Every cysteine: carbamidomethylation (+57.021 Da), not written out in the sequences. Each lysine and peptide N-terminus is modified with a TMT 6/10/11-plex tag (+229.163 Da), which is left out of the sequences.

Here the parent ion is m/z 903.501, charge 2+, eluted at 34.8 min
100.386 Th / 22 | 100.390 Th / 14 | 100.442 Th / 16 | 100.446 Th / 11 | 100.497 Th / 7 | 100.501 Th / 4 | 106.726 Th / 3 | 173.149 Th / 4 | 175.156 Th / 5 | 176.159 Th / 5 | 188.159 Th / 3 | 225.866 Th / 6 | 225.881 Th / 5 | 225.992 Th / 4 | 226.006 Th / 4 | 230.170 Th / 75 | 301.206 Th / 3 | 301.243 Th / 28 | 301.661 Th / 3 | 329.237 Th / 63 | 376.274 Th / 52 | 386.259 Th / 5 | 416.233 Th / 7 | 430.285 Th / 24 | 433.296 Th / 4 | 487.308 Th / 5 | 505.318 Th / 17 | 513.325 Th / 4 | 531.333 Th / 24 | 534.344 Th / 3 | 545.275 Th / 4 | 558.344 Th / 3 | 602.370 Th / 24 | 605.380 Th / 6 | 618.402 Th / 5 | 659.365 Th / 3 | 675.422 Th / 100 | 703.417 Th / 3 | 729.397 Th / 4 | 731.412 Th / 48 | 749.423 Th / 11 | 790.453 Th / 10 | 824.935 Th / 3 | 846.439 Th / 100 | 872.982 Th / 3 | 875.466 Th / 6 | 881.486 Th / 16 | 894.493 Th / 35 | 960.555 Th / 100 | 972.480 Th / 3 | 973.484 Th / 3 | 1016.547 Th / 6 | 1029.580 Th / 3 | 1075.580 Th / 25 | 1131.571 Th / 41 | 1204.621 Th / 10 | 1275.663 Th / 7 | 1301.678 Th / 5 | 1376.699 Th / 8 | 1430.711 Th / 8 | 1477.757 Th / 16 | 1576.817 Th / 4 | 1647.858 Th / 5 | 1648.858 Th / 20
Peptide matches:
  VTTAEN[+0.9840]GLDGLEK	0.99
PTMs: deamidation on N6 | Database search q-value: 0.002 | Protein: Response regulator (DQK91_12890, A0A6P1ZEL6) | Protein's organism: Oceanidesulfovibrio marinus | Observed mass: 1804.987 Da
Assigned peaks:
230.170 → whole tag
301.243 → a1
329.237 → b1
376.274 → y1
430.285 → b2
487.308 → y2-H2O
505.318 → y2
513.325 → b3-H2O
531.333 → b3
602.370 → b4
618.402 → y3
675.422 → y4
703.417 → a5
731.412 → b5
790.453 → y5
846.439 → b6
894.493 → p-H2O 2+
960.555 → y7
1016.547 → b8
1075.580 → y8
1131.571 → b9
1204.621 → y9
1275.663 → y10
1301.678 → b11
1376.699 → y11
1430.711 → b12
1477.757 → y12

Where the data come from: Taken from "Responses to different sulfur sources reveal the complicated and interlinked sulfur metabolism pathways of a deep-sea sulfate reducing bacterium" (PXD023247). The sample material stems from Oceanidesulfovibrio marinus. The sample: run type: fraction series; strain: CS1; material: cells. The sample was digested using trypsin. Mass spectrometer: Q Exactive Plus. Fragmentation method: HCD.